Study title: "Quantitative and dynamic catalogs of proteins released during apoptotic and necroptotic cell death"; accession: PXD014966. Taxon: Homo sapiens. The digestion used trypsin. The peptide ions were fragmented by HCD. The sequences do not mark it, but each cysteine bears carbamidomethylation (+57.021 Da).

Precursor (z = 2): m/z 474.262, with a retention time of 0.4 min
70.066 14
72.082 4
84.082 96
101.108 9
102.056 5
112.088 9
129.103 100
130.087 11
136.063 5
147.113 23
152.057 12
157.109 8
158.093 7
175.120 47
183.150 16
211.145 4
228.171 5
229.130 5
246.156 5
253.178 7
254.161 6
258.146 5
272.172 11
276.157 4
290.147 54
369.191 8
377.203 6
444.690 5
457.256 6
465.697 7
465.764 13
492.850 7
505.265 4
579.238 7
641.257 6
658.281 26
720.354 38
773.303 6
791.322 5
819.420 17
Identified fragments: 72.082 immonium V | 84.082 immonium K-NH3 | 101.108 a1 | 102.056 immonium E | 129.103 y1-H2O | 130.087 y1-NH3 | 147.113 y1 | 211.145 b2-NH3 | 228.171 b2 | 258.146 y2-H2O | 276.157 y2 | 377.203 y3 | 505.265 y4 | 720.354 y6 | 819.420 y7
First choice: KVSQQTEK, probability 99%
Modifications: none | Molecular formula: C39H70N12O15 | Calculated mass: 946.5084 Da | Explained intensity: 52% | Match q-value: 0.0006 | Neutral mass: 946.509 Da
Further peaks fit a co-eluting peptide: RPDSSDDR (2+, m/z 474.21): 175.120 y1 | 254.161 b2 | 290.147 y2 | 369.191 b3 | 579.238 y5 | 658.281 b6 | 773.303 b7 | 791.322 y7